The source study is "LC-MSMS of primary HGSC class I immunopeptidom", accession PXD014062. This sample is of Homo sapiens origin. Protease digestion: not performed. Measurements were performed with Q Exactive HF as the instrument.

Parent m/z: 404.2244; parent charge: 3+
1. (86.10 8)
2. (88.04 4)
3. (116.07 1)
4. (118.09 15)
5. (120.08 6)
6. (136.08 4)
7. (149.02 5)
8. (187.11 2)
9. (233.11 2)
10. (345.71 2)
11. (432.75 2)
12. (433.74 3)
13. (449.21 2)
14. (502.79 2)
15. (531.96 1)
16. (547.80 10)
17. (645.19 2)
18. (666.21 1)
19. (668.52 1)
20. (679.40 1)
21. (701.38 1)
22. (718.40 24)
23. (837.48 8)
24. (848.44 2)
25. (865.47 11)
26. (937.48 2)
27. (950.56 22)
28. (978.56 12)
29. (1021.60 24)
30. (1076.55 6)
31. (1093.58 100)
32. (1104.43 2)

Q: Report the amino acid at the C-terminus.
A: Valine, written V.

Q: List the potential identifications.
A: REYLRFLDV (0.99)

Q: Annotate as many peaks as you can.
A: Imm-L/I at 86.10 | Imm-D at 88.04 | y1 at 118.09 | Imm-F at 120.08 | Imm-Y at 136.08 | y2 at 233.11 | b3 at 449.21 | b5-NH3 at 701.38 | b5 at 718.40 | a6 at 837.48 | b6-NH3 at 848.44 | b6 at 865.47 | a7 at 950.56 | b7 at 978.56 | b8-NH3 at 1076.55 | b8 at 1093.58

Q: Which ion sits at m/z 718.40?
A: m/z 718.40 is b5: the first 5 residues (REYLR), charge 1+.

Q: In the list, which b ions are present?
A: b3, b5, b6, b7 and b8.

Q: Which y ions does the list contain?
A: y1 and y2.

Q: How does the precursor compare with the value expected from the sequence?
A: A theoretical m/z of 404.2241 puts the error at +0.6 ppm.